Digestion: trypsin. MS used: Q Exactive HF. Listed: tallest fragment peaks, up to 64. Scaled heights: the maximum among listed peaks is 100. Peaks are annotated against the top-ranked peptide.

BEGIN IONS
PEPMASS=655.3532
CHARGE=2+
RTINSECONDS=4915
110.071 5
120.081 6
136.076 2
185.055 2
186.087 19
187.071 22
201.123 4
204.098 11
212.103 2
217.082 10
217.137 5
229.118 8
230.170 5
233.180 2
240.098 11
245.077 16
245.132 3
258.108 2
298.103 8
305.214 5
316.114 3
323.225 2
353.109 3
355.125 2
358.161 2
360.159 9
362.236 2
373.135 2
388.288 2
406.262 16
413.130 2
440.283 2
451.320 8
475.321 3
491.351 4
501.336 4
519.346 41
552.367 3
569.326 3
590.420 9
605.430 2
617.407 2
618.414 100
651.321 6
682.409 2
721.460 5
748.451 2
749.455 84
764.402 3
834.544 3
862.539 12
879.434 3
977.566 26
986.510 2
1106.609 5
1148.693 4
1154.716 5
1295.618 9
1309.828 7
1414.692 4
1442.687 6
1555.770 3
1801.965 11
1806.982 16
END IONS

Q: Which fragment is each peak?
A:
y(2) +QG 204.098
b(1) +(+304.21)-T 406.262
b(2) +L 519.346
b(3) +V 618.414
b(4) +M 749.455
b(5) +L 862.539
b(6) +D 977.566
b(7) +E 1106.609
y(2)-H2O 186.087
y(2)-NH3 187.071
y(3)-NH3 316.114
b(2)-H2O 501.336
a(2) 491.351
a(3) 590.420
a(4) 721.460
a(5) 834.544
LD-CO internal 201.123
DE-CO internal 217.082
ML-CO internal 217.137
LD internal 229.118
EQ-H2O internal 240.098
DE internal 245.077
ML internal 245.132
EQ internal 258.108
DEQ-H2O internal 355.125
LDE internal 358.161
MLD internal 360.159
DEQ internal 373.135
whole tag 305.214

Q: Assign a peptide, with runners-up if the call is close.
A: {"(+304.21)-TLVMLDEQG": "99%"}

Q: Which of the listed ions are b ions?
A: b1, b2, b3, b4, b5, b6 and b7.

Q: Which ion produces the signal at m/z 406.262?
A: At m/z 406.262 the ion is b(1), which denotes the first residue (T), charge 1+.

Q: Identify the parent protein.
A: Synaptosomal-associated protein 25 (Snap25, P60881), residues 46 to 54.